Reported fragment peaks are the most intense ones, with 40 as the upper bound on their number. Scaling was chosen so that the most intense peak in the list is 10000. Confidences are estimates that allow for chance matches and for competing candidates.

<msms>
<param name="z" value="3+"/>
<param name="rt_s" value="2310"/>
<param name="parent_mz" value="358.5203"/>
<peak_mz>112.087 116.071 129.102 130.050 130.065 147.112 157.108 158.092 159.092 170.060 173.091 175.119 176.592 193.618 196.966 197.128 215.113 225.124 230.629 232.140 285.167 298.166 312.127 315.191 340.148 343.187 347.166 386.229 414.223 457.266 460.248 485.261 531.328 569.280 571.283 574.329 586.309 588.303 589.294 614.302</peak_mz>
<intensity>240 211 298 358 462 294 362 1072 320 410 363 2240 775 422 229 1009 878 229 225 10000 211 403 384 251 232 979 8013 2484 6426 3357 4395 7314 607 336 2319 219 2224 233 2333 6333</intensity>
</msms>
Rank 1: RWAAELDGR
Conf.: near certain, 99%
PTMs: none; Molecular formula: C46H72N16O14; Calculated mass: 1072.5414 Da; Error: -2.2 ppm; Cleavages seen: 7 of 8; Species: Homo sapiens; Observed mass: 1072.539 Da
Matched peaks:
mz,ion
112.087,immonium R-NH3
157.108,y1-H2O
158.092,y1-NH3
159.092,immonium W
175.119,y1
215.113,y2-NH3
230.629,y4++
232.140,y2
315.191,a2
343.187,b2
347.166,y3
386.229,a3
414.223,b3
457.266,a4
460.248,y4
485.261,b4
571.283,y5-H2O
586.309,a5
589.294,y5
614.302,b5

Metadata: The sample under study is from Homo sapiens. Proteins were digested with trypsin. Fragmentation: HCD.